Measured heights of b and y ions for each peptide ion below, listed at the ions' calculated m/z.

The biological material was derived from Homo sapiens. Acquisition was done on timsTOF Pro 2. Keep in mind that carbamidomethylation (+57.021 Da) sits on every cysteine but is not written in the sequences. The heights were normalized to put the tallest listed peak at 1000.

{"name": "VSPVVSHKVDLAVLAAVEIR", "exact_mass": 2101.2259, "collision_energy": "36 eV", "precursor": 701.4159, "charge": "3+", "peaks": {"587.351": [1000, "y(5)"], "658.388": [898, "y(6)"], "383.229": [621, "b(4)"], "288.203": [569, "y(2)"], "771.472": [532, "y(7)"], "767.459": [509, "y(14)++"], "958.570": [338, "y(18)++"], "1048.579": [329, "b(10)"], "417.246": [306, "y(3)"], "616.854": [306, "b(12)++"], "933.552": [292, "b(9)"], "482.297": [278, "b(5)"], "524.793": [278, "b(10)++"], "516.314": [273, "y(4)"], "834.483": [273, "b(8)"], "870.541": [250, "y(8)"], "698.930": [227, "y(13)++"], "860.509": [227, "y(16)++"], "1232.700": [222, "b(12)"], "722.930": [213, "b(14)++"], "1268.757": [213, "y(12)"], "666.388": [190, "b(13)++"], "581.335": [171, "b(11)++"], "941.578": [125, "y(9)"], "284.160": [120, "b(3)"], "1161.663": [120, "b(11)"], "910.044": [116, "y(17)++"], "1054.662": [116, "y(10)"], "187.108": [111, "b(2)"], "1002.086": [102, "y(19)++"], "1169.689": [51, "y(11)"], "1396.852": [46, "y(13)"]}}

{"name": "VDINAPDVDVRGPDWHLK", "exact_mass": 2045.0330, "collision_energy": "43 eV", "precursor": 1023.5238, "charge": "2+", "peaks": {"513.267": [1000, "b(5)"], "397.256": [631, "y(3)"], "1107.606": [476, "y(9)"], "583.335": [440, "y(4)"], "1194.611": [428, "b(11)"], "1008.537": [310, "y(8)"], "1533.781": [238, "y(13)"], "725.346": [167, "b(7)"], "824.415": [119, "b(8)"], "1463.713": [119, "b(14)"]}}

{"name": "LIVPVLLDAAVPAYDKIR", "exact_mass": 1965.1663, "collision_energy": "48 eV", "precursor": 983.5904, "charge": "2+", "peaks": {"862.478": [1000, "y(7)"], "1444.816": [610, "y(13)"], "416.298": [600, "y(3)"], "227.175": [570, "b(2)"], "748.533": [370, "b(7)"], "423.297": [340, "b(4)"], "1331.732": [290, "y(12)"], "1032.584": [280, "y(9)"], "934.597": [260, "b(9)"], "531.325": [150, "y(4)"], "1218.648": [140, "y(11)"], "326.244": [130, "b(3)"], "1103.621": [100, "y(10)"], "1640.937": [100, "y(15)"]}}

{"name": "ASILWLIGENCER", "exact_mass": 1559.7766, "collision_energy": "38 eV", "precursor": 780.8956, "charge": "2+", "peaks": {"385.245": [1000, "b(4)"], "764.299": [627, "y(6)"], "571.324": [591, "b(5)"], "990.467": [491, "y(8)"], "1176.547": [491, "y(9)"], "797.492": [482, "b(7)"], "877.383": [473, "y(7)"], "272.160": [409, "b(3)"], "707.278": [354, "y(5)"], "578.235": [191, "y(4)"], "1289.631": [182, "y(10)"], "854.513": [100, "b(8)"], "684.408": [91, "b(6)"]}}

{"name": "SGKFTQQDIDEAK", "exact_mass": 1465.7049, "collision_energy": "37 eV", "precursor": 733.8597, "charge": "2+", "peaks": {"420.224": [1000, "b(4)"], "1194.564": [580, "y(10)"], "649.330": [444, "b(6)"], "575.304": [321, "y(5)"], "1249.570": [321, "b(11)"], "521.272": [296, "b(5)"], "1047.495": [296, "y(9)"], "462.219": [259, "y(4)"], "946.448": [247, "y(8)"], "1005.500": [247, "b(9)"], "690.330": [123, "y(6)"], "1320.607": [123, "b(12)"]}}

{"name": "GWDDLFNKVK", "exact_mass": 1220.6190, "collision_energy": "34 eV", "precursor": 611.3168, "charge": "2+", "peaks": {"488.319": [1000, "y(4)"], "244.108": [628, "b(2)"], "978.525": [600, "y(8)"], "474.162": [436, "b(4)"], "359.135": [393, "b(3)"], "635.388": [386, "y(5)"], "587.246": [307, "b(5)"], "976.452": [279, "b(8)"], "863.499": [236, "y(7)"], "374.276": [207, "y(3)"], "748.472": [207, "y(6)"], "1075.521": [207, "b(9)"], "848.357": [79, "b(7)"]}}

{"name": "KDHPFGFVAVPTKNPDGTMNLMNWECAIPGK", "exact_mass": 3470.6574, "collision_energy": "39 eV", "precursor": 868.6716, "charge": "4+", "peaks": {"301.187": [1000, "y(3)"], "464.737": [889, "b(8)++"], "500.256": [838, "b(9)++"], "954.984": [768, "b(18)++"], "480.734": [485, "y(8)++"], "1205.544": [455, "y(10)"], "1529.704": [455, "b(27)++"], "829.399": [414, "b(7)"], "549.790": [404, "b(10)++"], "769.909": [374, "b(14)++"], "1199.588": [333, "b(22)++"], "774.381": [263, "y(7)"], "1256.609": [263, "b(23)++"], "645.339": [242, "y(6)"], "999.505": [232, "b(9)"], "1134.068": [222, "b(21)++"], "1349.649": [222, "b(24)++"], "414.271": [131, "y(4)"], "1077.526": [111, "b(20)++"], "1098.573": [111, "b(10)"], "1318.628": [111, "y(11)"], "625.309": [101, "b(5)"], "960.461": [101, "y(8)"], "1020.504": [101, "b(19)++"], "1074.504": [101, "y(9)"]}}

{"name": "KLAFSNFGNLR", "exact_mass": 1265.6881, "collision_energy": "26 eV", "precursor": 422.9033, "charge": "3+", "peaks": {"459.267": [1000, "y(4)"], "402.246": [896, "y(3)"], "606.336": [879, "y(5)"], "547.324": [431, "b(5)"], "661.367": [414, "b(6)"], "865.457": [379, "b(8)"], "460.292": [362, "b(4)"], "288.203": [224, "y(2)"]}}

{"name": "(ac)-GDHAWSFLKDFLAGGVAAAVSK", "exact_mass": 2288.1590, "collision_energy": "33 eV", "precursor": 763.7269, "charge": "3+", "peaks": {"730.354": [1000, "b(12)++"], "797.454": [938, "y(16)++"], "943.557": [667, "y(11)"], "765.872": [654, "b(13)++"], "956.426": [654, "b(8)"], "609.242": [629, "b(5)"], "978.984": [593, "b(19)++"], "645.393": [333, "y(7)"], "1205.652": [333, "y(13)"], "545.816": [309, "y(12)++"], "352.125": [296, "b(3)"], "600.278": [259, "b(10)++"], "843.342": [259, "b(7)"], "759.436": [247, "y(9)"], "423.162": [148, "b(4)"], "969.528": [148, "y(19)++"], "702.414": [136, "y(8)"], "830.473": [136, "y(10)"]}}

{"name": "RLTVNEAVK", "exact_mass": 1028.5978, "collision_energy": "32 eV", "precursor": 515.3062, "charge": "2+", "peaks": {"713.394": [1000, "b(6)"], "584.352": [535, "b(5)"], "784.431": [375, "b(7)"], "317.218": [222, "y(3)"], "560.304": [200, "y(5)"], "883.500": [200, "b(8)"], "371.240": [132, "b(3)"], "470.309": [117, "b(4)"], "246.181": [111, "y(2)"], "270.192": [98, "b(2)"], "873.504": [86, "y(8)"], "659.372": [80, "y(6)"], "446.261": [74, "y(4)"]}}